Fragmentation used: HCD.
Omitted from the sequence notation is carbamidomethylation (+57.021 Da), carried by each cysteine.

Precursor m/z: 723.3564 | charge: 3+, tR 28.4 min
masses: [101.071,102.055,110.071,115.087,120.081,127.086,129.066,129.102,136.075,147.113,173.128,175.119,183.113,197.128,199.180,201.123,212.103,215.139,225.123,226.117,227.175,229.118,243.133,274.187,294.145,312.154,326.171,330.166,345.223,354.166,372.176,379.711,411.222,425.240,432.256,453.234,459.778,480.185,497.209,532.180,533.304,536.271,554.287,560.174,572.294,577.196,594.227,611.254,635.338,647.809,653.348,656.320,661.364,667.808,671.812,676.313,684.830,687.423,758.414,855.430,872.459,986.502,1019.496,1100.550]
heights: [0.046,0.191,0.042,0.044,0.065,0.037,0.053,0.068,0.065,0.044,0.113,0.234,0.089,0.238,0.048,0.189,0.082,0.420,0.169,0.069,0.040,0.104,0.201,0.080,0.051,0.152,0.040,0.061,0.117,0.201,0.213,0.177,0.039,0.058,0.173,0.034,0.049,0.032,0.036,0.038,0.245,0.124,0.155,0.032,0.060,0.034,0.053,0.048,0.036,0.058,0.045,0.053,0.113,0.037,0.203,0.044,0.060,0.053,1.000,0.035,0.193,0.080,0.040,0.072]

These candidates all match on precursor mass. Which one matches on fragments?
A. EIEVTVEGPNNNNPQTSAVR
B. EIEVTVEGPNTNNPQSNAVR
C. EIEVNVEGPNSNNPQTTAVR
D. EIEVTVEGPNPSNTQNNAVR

A (EIEVTVEGPNNNNPQTSAVR). Matched fragment ions of the b and y series: 16 for A, 9 for B, 5 for C and 9 for D.

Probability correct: 99%
Interpreted peaks: y1 (175.119) | y2 (274.187) | y3 (345.223) | y4 (432.256) | y5 (533.304) | y6 (661.364) | y7 (758.414) | y7^2 (379.711) | y8 (872.459) | y9 (986.502) | y10 (1100.550) | y12^2 (656.320) | y13^2 (684.830) | b2 (243.133) | b3 (372.176) | b5 (572.294) | y8-NH3 (855.430) | y12-NH3^2 (647.809) | b2-H2O (225.123) | b3-H2O (354.166) | b4-H2O (453.234) | b5-H2O (554.287) | b6-H2O (653.348) | a1 (102.055) | a2 (215.139) | int VT-CO (173.128) | int VT-H2O (183.113) | int VT (201.123) | int PN (212.103) | int PQ (226.117) | int EV (229.118) | int EVT-H2O (312.154) | int EVT (330.166) | immonium Q (101.071)